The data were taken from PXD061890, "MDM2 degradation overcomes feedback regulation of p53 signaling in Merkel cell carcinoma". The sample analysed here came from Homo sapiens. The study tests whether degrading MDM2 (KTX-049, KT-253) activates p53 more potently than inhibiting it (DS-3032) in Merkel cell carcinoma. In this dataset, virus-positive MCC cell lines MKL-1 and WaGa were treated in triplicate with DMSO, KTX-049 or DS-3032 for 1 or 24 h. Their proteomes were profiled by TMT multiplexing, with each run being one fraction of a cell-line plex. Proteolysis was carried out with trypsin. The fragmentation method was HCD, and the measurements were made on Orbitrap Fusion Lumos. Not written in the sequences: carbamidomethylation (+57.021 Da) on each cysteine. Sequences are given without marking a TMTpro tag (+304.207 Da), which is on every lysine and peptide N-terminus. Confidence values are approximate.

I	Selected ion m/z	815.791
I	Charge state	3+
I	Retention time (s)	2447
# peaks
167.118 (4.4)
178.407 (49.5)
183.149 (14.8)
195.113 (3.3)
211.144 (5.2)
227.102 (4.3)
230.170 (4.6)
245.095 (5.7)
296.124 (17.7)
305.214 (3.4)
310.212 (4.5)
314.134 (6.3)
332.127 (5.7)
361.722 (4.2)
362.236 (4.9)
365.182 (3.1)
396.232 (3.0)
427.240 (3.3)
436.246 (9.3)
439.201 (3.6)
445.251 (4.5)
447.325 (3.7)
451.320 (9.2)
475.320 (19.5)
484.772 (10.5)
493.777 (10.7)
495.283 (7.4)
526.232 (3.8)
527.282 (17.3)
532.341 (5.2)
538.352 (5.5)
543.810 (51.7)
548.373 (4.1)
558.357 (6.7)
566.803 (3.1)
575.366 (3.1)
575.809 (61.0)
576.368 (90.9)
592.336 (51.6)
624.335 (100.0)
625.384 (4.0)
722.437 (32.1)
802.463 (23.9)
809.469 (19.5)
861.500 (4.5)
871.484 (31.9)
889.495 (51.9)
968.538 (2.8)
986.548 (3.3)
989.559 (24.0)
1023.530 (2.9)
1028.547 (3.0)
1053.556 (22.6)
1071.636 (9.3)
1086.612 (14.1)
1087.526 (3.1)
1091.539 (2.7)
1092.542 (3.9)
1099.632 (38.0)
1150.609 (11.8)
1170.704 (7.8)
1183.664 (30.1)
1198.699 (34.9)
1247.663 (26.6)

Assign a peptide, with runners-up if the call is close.
1) GLTPESPIVPPPM[+15.9949]SPSSK | almost certain, 98%

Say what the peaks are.
y(1) at 451.320 | y(2) at 538.352 | y(3) at 625.384 | y(4) at 722.437 | y(4)^2+ at 361.722 | y(5) at 809.469 | y(7) at 1053.556 | y(7)^2+ at 527.282 | y(8) at 1150.609 | y(8)^2+ at 575.809 | y(9) at 1247.663 | y(9)^2+ at 624.335 | b(1) at 362.236 | b(2) at 475.320 | b(3) at 576.368 | b(5) at 802.463 | b(6) at 889.495 | b(7) at 986.548 | b(8) at 1099.632 | b(9) at 1198.699 | y(5)-18^2+ at 396.232 | y(7)-64 at 989.559 | y(7)-64^2+ at 495.283 | y(8)-64 at 1086.612 | y(8)-64^2+ at 543.810 | y(8)-18^2+ at 566.803 | y(9)-64 at 1183.664 | y(9)-64^2+ at 592.336 | b(3)-18 at 558.357 | b(6)-18 at 871.484 | b(7)-18 at 968.538 | a(2) at 447.325 | a(3) at 548.373 | a(6) at 861.500 | a(8) at 1071.636 | a(9) at 1170.704 | int. PP-28 at 167.118 | int. PI-28 at 183.149 | int. PP at 195.113 | int. PI at 211.144 | int. PE at 227.102 | int. PM[+15.9949] at 245.095 | int. PES-18 at 296.124 | int. PIV at 310.212 | int. PES at 314.134 | int. PM[+15.9949]S at 332.127 | int. PPPM[+15.9949] at 439.201 | int. PPPM[+15.9949]S at 526.232 | tag ion at 305.214